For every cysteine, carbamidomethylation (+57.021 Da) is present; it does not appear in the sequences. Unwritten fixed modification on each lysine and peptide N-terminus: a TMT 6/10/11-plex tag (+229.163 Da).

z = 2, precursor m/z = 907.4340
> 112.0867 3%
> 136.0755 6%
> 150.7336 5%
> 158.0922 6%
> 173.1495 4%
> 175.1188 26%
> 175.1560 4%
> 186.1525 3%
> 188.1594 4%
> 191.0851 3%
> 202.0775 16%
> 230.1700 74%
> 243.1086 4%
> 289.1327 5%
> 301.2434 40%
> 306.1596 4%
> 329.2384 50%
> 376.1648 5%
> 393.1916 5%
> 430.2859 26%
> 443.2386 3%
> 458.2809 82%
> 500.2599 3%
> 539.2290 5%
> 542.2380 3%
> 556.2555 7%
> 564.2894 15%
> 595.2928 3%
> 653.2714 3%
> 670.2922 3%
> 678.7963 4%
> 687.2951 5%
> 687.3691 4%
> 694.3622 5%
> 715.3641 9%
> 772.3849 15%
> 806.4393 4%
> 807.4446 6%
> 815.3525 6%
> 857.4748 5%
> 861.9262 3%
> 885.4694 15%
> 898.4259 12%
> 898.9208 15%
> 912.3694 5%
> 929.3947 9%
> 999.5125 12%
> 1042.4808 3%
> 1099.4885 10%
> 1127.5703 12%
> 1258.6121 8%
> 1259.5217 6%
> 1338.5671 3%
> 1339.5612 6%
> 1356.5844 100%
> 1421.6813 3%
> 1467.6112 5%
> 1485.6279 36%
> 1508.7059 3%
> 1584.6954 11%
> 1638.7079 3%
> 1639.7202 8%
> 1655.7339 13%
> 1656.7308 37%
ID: VEPCGLNQMYSMR
Est. probability: 0.99
Alternatives: n/a
Modifications: only the fixed ones | Elemental formula: C73[13C]4H125N20[15N]O23S3 | Monoisotopic mass: 1812.8524 Da | Precursor mass error: +0.6 ppm | Measured neutral mass: 1812.853 Da | Order taken from the database: none
Interpreted peaks: y11 1356.5844 | b2 458.2809 | whole tag 230.1700 | b1 329.2384 | a1 301.2434 | y12 1485.6279 | y1 175.1188 | a2 430.2859 | parent-17(2+) 898.9208 | b5 772.3849 | b6 885.4694 | b7 999.5125 | b8 1127.5703 | parent-18(2+) 898.4259 | b4 715.3641 | y7 929.3947 | b9 1258.6121 | y4 556.2555 | imm Y 136.0755 | y11-17 1339.5612 | y10 1259.5217 | y6 815.3525 | y1-17 158.0922 | y2-17 289.1327 | y3 393.1916 | y4-17 539.2290 | y5 687.2951 | y3-17 376.1648 | y12-18 1467.6112 | a6 857.4748 | y7-17 912.3694 | internal NQ 243.1086 | y11(2+) 678.7963 | a4 687.3691 | y2 306.1596 | y8 1042.4808 | b10 1421.6813 | b11 1508.7059 | imm R-17 112.0867 | internal PCGLNQ 670.2922 | y11-18 1338.5671 | internal PCGLN 542.2380

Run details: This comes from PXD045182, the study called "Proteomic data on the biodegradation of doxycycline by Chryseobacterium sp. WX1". Source species: Chryseobacterium sp. P567. Digestion: trypsin. These are HCD spectra acquired on Orbitrap Exploris 480.